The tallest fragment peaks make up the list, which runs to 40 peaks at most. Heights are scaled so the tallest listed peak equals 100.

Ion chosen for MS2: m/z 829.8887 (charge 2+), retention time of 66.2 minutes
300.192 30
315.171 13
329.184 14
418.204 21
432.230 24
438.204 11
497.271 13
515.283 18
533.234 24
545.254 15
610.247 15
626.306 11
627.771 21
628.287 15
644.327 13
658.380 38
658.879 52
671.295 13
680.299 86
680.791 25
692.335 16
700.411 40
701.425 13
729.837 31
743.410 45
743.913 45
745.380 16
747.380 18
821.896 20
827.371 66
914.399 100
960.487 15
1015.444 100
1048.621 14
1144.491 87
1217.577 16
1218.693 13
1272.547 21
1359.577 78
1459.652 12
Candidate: SLVSQETSFFDENR
Confidence: 0.99
PTMs: none
Elemental formula: C71H107N19O27
Precursor mass error: +2.7 ppm
Intensity explained: 61%
Backbone bonds with an ion: 10 of 13
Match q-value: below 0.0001
Protein match: ABC-type oligopeptide transporter ABCB9 (ABCB9, Q9NP78)
Neutral mass: 1657.763 Da
Identified fragments: b3 300.19; y3 418.20; b5-H2O 497.27; b5 515.28; y4 533.23; b6-H2O 626.31; y10-H2O++ 627.77; b6 644.33; y11-H2O++ 671.30; y5 680.30; y12++ 729.84; b7 745.38; y6 827.37; y7 914.40; y8 1015.44; y9 1144.49; y10 1272.55; y11 1359.58

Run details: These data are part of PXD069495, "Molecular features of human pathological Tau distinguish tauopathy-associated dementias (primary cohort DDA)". Origin (species): Homo sapiens. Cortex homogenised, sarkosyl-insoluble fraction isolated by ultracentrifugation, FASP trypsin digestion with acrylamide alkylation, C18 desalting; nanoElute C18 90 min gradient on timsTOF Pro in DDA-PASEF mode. Sample conditions: material: cerebral cortex; clinical group: Alzheimer disease; extract: sarkosyl-insoluble fraction. Digestion: trypsin. Instrument used: timsTOF Pro.